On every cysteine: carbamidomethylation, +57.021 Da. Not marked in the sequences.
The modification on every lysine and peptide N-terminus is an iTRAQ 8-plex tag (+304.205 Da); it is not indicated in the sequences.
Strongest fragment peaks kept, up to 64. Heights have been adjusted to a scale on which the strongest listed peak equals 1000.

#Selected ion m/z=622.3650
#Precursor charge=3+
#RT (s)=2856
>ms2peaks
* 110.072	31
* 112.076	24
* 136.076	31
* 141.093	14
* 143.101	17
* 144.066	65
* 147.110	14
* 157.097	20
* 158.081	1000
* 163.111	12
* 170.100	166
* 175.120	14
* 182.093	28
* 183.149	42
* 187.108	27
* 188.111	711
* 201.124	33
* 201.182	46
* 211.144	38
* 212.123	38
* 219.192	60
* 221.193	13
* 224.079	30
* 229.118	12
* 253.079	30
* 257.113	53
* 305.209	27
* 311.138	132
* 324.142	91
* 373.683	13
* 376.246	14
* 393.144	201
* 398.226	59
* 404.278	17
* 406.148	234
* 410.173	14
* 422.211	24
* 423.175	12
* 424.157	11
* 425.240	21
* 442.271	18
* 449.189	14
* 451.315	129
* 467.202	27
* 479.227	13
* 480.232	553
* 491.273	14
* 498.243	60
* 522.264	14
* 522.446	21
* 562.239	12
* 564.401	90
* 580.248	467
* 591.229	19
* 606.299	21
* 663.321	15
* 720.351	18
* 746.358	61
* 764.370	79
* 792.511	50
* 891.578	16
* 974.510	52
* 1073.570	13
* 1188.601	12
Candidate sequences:
1. ADDGTPLVN(deam)LIK (prob. 90%)
Modified residues: deamidation on N9 | Monoisotopic mass: 1864.0767 Da | Explained intensity: 11% | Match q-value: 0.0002 | Order taken from the database: P6-L7
Peak annotations: {"intact tag": 305.209, "b1": 376.246, "y1": 451.315, "b2": 491.273, "y2": 564.401, "b3": 606.299, "b4": 663.321, "b5-H2O": 746.358, "b5": 764.370, "y4": 792.511, "y5": 891.578, "b7": 974.510, "b8": 1073.570, "b9": 1188.601}

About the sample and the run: Sampled organism(s): Penaeus vannamei. Shrimp (Penaeus vannamei) were injected with dsRNA against interferon regulatory factor (PvIRF) or control EGFP dsRNA, then infected with white spot syndrome virus 12 h later. Hepatopancreas was collected 12 h after infection, pooled into three subgroups per group, and profiled by iTRAQ quantitative proteomics. Experimental condition: material: hepatopancreas; treatment: white spot syndrome virus infection; time: 12 h post infection. The digesting enzyme was trypsin. Instrument for these spectra: Q Exactive HF.